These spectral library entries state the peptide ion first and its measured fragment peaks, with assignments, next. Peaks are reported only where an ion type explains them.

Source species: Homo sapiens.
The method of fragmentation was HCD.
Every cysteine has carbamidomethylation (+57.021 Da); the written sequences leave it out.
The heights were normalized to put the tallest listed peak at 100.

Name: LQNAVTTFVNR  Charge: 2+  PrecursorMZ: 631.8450
101.071 12 Imm-Q
120.080 25 Imm-F
158.092 11 y1-NH3
175.119 37 y1
214.155 5 a2
225.123 26 b2-NH3
242.149 64 b2
254.149 6 int(AVT-H2O)
272.137 7 y2-NH3
272.161 7 int(AVT)
289.161 9 y2
314.142 6 int(QNA)
339.164 5 b3-NH3
356.192 17 b3
388.229 8 y3
427.228 12 b4
535.297 12 y4
566.298 7 y10-H2O 2+
636.344 19 y5
737.391 82 y6
836.460 46 y7
907.498 26 y8
1003.523 5 y9-H2O
1004.510 11 y9-NH3
1021.539 100 y9
1132.578 8 y10-NH3
Posterior probability: 99%